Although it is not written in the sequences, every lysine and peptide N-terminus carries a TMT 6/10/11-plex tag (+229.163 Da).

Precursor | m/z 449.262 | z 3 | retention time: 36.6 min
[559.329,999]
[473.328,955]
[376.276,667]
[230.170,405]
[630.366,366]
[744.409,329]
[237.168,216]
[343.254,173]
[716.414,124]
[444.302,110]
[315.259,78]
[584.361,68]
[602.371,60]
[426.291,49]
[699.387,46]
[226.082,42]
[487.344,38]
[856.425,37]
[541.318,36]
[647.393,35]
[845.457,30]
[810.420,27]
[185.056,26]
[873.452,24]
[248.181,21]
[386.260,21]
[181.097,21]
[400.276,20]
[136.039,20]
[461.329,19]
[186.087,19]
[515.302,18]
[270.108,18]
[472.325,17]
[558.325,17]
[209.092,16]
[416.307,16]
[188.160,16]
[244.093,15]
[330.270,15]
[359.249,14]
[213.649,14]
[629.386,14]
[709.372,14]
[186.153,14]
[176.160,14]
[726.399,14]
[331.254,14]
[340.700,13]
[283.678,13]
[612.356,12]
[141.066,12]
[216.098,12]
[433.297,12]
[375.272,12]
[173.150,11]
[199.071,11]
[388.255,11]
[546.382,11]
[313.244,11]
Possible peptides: {"LTDANEPK": "99%"}
Mods: only the fixed ones
Calculated mass: 1344.7655 Da
Share of listed intensity explained: 90%
Backbone bonds with an ion: 7 of 7
Organism: Drosophila melanogaster
Observed mass: 1344.764 Da
Order not fixed by the main ion series: none
Peaks accounted for: 186.087 internal AN; 216.098 internal NE-CO; 226.082 internal NE-H2O; 230.170 whole tag; 237.168 y2²⁺; 244.093 internal NE; 315.259 a1; 343.254 b1; 359.249 y1-NH3; 376.276 y1; 416.307 a2; 426.291 b2-H2O; 444.302 b2; 473.328 y2; 541.318 b3-H2O; 559.329 b3; 584.361 y3-H2O; 602.371 y3; 612.356 b4-H2O; 630.366 b4; 699.387 y4-NH3; 716.414 y4; 726.399 b5-H2O; 744.409 b5; 845.457 a6; 856.425 b6-NH3; 873.452 b6

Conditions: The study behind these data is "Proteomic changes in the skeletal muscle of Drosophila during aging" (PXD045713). The sample was sourced from Drosophila melanogaster. The sample: run type: fraction series; strain: w1118; material: thorax (skeletal muscle), male; mixed conditions: age 1 week and 8 weeks; fraction: 12. Cleaved with trypsin. MS2 spectra: HCD, acquired on Orbitrap Fusion.